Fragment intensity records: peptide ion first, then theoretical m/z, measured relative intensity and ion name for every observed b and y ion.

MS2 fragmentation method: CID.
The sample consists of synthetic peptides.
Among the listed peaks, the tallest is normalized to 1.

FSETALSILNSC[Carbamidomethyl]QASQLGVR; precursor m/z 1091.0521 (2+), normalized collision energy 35
1332.669,1.000 y12
1219.585,0.932 y11
1532.785,0.499 y14
1105.542,0.496 y10
659.383,0.376 y6
1018.510,0.340 y9
730.421,0.245 y7
1445.753,0.238 y13
444.293,0.192 y4
858.479,0.181 y8
858.957,0.181 y16++
1850.895,0.163 b17
572.352,0.143 y5
1522.721,0.121 b14
1645.869,0.116 y15
962.519,0.110 b9
1737.811,0.108 b16
331.209,0.108 y3
1163.594,0.100 b11
849.435,0.098 b8
649.319,0.094 b6
1076.562,0.090 b10
1451.683,0.074 b13
736.351,0.050 b7
1609.753,0.049 b15
1716.906,0.035 y16
1323.625,0.032 b12
536.235,0.029 b5
1907.917,0.027 b18
909.481,0.024 y17++
553.275,0.023 y10++
823.438,0.017 y15++
974.002,0.017 y18++
465.198,0.010 b4
766.896,0.010 y14++
1817.954,0.009 y17
364.150,0.004 b3
723.380,0.003 y13++
1946.996,0.002 y18
610.296,0.001 y11++

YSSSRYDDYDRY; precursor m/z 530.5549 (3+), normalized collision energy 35
670.281,1.000 y10++
713.797,0.444 y11++
251.103,0.098 b2
626.741,0.068 b10++
626.765,0.068 y9++
616.273,0.044 y4
704.792,0.036 b11++
453.209,0.035 y3
731.299,0.031 y5
487.696,0.019 b8++
430.183,0.015 b7++
338.135,0.014 b3
338.182,0.014 y2
583.249,0.012 y8++
308.640,0.011 y4++
182.081,0.009 y1
846.326,0.007 y6
505.199,0.006 y7++
366.153,0.005 y5++
372.669,0.004 b6++
569.228,0.004 b9++
581.268,0.004 b5
291.138,0.003 b5++
425.167,0.003 b4
423.667,0.003 y6++
859.358,0.002 b7
974.385,0.002 b8
744.331,0.002 b6
1009.390,0.002 y7
227.108,0.001 y3++

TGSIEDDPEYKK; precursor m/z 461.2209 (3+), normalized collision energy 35
332.687,1.000 y5++
612.293,0.561 y10++
512.235,0.368 y8++
640.804,0.362 y11++
390.200,0.301 y6++
603.262,0.218 b6
568.777,0.179 y9++
718.289,0.126 b7
447.714,0.088 y7++
159.076,0.069 b2
664.366,0.068 y5
438.271,0.040 y3
246.108,0.029 b3
567.314,0.023 y4
359.193,0.017 b4
779.393,0.012 y6
618.275,0.012 b11++
219.639,0.012 y3++
488.235,0.011 b5
147.113,0.010 y1
894.420,0.009 y7
1023.463,0.008 y8
275.208,0.007 y2
944.384,0.004 b9
284.160,0.002 y4++
1107.448,0.002 b10
815.342,0.001 b8
138.108,0.001 y2++
1136.547,0.001 y9

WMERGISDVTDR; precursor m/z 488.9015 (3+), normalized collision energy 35
574.289,1.000 y10++
391.194,0.590 y3
639.809,0.399 y11++
692.321,0.298 y6
605.289,0.197 y5
290.146,0.170 y2
346.664,0.115 y6++
387.192,0.085 b6++
773.376,0.081 b6
175.119,0.081 y1
537.755,0.074 b9++
509.767,0.070 y9++
318.127,0.061 b2
490.262,0.060 y4
245.635,0.037 y4++
430.708,0.037 b7++
588.279,0.028 b10++
645.793,0.025 b11++
302.139,0.025 b4++
975.435,0.023 b8
303.148,0.023 y5++
603.271,0.018 b4
447.170,0.016 b3
862.427,0.014 y8
403.206,0.014 y7++
860.408,0.013 b7
660.292,0.013 b5
196.100,0.006 y3++
330.650,0.005 b5++
805.405,0.005 y7
1074.504,0.002 b9
1147.570,0.001 y10
145.577,0.001 y2++

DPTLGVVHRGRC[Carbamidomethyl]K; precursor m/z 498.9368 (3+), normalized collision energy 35
534.796,1.000 y9++
591.338,0.501 y10++
641.862,0.375 y11++
456.751,0.183 y7++
314.135,0.100 b3
484.240,0.077 b5
427.219,0.075 b4
213.087,0.052 b2
506.285,0.048 y8++
410.222,0.042 b8++
583.309,0.039 b6
674.849,0.036 b12++
682.377,0.033 b7
488.272,0.031 b9++
407.217,0.030 y6++
463.245,0.030 y3
690.388,0.023 y12++
338.687,0.017 y5++
520.266,0.014 y4
594.833,0.011 b11++
676.367,0.007 y5
307.143,0.006 y2
516.783,0.006 b10++
147.113,0.005 y1
819.436,0.003 b8
813.426,0.001 y6
232.126,0.001 y3++
1068.584,0.001 y9
912.494,0.001 y7
1011.563,0.001 y8
154.075,0.001 y2++
1032.558,0.001 b10